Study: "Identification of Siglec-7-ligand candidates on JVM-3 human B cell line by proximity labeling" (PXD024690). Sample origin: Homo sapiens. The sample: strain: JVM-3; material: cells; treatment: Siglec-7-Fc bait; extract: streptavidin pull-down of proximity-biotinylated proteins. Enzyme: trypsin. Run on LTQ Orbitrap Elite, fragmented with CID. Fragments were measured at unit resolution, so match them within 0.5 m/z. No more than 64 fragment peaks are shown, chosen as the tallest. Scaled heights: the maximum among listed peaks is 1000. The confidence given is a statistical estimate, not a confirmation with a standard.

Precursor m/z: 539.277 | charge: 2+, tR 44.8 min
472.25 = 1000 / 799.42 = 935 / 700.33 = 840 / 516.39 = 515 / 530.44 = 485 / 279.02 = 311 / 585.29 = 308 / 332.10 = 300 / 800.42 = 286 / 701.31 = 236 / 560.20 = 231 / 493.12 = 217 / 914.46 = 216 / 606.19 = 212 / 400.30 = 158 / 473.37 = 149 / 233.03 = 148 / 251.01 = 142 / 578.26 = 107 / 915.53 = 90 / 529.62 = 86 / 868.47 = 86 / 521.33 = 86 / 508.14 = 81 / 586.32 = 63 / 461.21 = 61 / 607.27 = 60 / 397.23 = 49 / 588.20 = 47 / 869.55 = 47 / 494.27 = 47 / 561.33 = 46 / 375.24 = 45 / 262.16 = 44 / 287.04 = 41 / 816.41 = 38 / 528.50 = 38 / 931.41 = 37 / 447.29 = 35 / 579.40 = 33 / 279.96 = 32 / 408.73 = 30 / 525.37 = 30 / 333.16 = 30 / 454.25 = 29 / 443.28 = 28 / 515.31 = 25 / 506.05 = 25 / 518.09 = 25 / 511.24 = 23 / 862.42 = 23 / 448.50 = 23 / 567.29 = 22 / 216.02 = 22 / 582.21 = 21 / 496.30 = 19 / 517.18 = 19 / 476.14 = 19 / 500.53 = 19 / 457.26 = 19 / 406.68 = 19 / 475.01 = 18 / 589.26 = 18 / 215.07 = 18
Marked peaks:
472.25 → y(4)
799.42 → y(7)
700.33 → y(6)
530.44 → precursor-H2O(2+)
279.02 → b(2)
585.29 → y(5)
800.42 → y(7) isotope
701.31 → y(6) isotope
493.12 → b(4)
914.46 → y(8)
606.19 → b(5)
400.30 → y(7)(2+)
473.37 → y(4) isotope
251.01 → a(2)
578.26 → a(5)
915.53 → y(8) isotope
586.32 → y(5) isotope
607.27 → b(5) isotope
588.20 → b(5)-H2O
494.27 → b(4) isotope
375.24 → y(3)
262.16 → y(2)
816.41 → b(7)
931.41 → b(8)
454.25 → y(4)-H2O
567.29 → y(5)-H2O
589.26 → b(5)-H2O isotope
Ranking:
1) YS[Formyl]VDIPLDK [65%]
2) [Formyl]-YSVDIPLDK [20%]
3) anything else [15%]
These differ only in where the modification sits.